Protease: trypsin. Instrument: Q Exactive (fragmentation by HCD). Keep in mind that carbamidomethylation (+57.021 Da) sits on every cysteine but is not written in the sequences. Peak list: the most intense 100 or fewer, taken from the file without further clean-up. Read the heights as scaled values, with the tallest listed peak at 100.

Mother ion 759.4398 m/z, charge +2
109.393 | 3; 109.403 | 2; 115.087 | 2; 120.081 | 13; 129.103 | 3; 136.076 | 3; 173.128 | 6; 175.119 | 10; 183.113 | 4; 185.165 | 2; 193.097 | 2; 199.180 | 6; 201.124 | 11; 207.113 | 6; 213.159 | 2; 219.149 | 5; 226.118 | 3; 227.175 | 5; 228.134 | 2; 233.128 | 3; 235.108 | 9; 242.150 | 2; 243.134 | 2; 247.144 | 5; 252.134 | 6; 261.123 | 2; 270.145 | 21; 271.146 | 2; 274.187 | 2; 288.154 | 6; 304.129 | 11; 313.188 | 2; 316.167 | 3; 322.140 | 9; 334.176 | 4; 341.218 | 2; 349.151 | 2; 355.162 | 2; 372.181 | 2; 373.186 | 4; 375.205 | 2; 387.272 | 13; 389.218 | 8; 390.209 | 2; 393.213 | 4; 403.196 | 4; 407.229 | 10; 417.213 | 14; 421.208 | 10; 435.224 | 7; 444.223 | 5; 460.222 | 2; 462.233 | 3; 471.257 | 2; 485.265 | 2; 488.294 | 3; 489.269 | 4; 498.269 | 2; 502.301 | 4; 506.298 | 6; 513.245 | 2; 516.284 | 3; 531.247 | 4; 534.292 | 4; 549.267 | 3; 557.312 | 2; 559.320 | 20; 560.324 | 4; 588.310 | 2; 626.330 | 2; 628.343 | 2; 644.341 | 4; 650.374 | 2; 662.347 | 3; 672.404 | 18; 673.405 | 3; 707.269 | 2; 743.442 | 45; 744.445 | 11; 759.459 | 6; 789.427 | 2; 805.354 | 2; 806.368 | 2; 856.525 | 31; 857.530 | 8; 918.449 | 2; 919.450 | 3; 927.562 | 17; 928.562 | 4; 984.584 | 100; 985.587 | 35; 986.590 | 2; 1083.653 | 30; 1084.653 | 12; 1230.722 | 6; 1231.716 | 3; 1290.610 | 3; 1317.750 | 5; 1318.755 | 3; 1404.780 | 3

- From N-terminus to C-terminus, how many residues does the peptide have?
  Number of residues: 15.

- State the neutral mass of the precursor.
  1516.865 Da = 2 × (m/z − 1.00728).

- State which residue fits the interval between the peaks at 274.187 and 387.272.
  A gap of 113.085 fits leucine or isoleucine (L/I), residue mass 113.084.

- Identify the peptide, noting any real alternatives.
  LSSFVGAIAIGDLVR
Estimated confidence: 99%

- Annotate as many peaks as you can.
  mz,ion
984.584,y10
743.442,y7
985.587,y10 M+1
856.525,y8
1083.653,y11
270.145,b3-H2O
559.320,y5
672.404,y6
927.562,y9
417.213,b4-H2O
120.081,immonium F
387.272,y3
1084.653,y11 M+1
201.124,b2
304.129,int SSF-H2O
744.445,y7 M+1
407.229,a4
421.208,int SSFV
175.119,y1
235.108,int SF
322.140,int SSF
857.530,y8 M+1
435.224,b4
207.113,int SF-CO
506.298,a5
288.154,b3
1230.722,y12
173.128,a2
1317.750,y13
247.144,int FV
219.149,int FV-CO
644.341,b7-H2O
334.176,int SFV
928.562,y9 M+1
183.113,b2-H2O
560.324,y5 M+1
534.292,b5
502.301,y4
673.405,y6 M+1
662.347,b7
1231.716,y12 M+1
316.167,int SFV-H2O
1318.755,y13 M+1
516.284,b5-H2O
1404.780,y14
242.150,int GAI
228.134,int VGA
375.205,int FVGA
213.159,int LV
650.374,y13-H2O^2+
313.188,int GAIA
341.218,int VGAI
274.187,y2
185.165,int LV-CO
986.590,y10 M+2
271.146,b3-H2O M+1